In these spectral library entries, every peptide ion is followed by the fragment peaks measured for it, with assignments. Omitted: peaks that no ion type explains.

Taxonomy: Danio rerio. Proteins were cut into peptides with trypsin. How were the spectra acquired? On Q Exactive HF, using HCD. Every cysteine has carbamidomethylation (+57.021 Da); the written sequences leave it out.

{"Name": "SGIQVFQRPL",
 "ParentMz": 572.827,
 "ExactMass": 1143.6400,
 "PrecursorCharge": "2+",
 "msms": [[120.082,406,"imm. F"],[229.155,148,"y(2)"],[258.145,222,"b(3)"],[385.256,183,"y(3)"],[386.203,149,"b(4)"],[513.315,196,"y(4)"],[660.385,1000,"y(5)"],[759.453,640,"y(6)"],[870.489,154,"y(7)-NH3"],[887.511,488,"y(7)"]]}
Conf.: almost certain